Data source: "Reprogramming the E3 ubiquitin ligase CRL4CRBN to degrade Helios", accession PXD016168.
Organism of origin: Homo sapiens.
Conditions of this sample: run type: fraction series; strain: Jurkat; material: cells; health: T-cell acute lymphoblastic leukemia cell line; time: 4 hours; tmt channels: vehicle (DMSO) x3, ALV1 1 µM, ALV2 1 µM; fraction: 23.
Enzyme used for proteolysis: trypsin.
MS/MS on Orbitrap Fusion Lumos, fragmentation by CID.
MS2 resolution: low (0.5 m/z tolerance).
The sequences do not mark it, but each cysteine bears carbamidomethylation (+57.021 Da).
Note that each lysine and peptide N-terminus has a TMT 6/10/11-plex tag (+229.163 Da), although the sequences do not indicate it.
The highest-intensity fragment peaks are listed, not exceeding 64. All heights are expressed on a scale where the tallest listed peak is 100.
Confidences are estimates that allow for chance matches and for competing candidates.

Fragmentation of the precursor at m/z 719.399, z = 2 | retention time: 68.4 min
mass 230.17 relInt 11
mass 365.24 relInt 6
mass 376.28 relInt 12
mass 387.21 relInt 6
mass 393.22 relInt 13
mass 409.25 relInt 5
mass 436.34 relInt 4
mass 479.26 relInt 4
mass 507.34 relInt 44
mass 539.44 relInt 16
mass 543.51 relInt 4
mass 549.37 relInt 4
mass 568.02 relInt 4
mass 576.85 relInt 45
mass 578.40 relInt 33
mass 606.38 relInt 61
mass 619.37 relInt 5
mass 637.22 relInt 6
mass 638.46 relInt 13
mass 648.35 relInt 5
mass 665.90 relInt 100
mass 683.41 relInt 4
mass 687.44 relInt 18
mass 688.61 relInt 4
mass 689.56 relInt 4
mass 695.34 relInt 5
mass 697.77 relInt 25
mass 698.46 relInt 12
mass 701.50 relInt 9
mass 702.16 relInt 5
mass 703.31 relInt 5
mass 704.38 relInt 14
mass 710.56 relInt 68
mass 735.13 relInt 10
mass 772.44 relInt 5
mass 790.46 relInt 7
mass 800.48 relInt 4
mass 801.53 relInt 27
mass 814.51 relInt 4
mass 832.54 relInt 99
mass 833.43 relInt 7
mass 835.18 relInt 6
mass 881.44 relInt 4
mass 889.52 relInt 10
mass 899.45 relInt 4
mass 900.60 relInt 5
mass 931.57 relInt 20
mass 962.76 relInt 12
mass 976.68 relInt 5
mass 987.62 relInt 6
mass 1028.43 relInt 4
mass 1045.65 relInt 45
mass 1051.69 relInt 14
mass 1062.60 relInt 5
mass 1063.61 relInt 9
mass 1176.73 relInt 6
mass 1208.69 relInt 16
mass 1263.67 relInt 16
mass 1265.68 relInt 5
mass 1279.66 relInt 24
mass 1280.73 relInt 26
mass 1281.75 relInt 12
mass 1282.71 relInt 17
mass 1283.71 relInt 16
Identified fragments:
  832.54 y(8)
  710.56 parent-H2O++
  606.38 b(3)
  1045.65 y(10)
  507.34 b(2)
  578.40 a(3)
  931.57 y(9)
  1263.67 b(10)
  393.22 b(1)
  889.52 b(6)
  1063.61 b(8)
  833.43 y(8) 13C
  790.46 b(5)
  1176.73 b(9)
  365.24 a(1)
  703.31 b(4)
  976.68 b(7)
  648.35 y(6)
  772.44 b(5)-H2O
  479.26 a(2)
  814.51 y(8)-H2O
  549.37 y(5)
Proposed peptide: YNVPSVSSISR
Chance of being right: 99%
Elemental formula: C60[13C]4H105N16[15N]O20
Calculated monoisotopic mass: 1436.7826 Da
Matched intensity: 46%
Bonds covered: 10 of 10
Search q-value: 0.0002
Observed mass: 1436.783 Da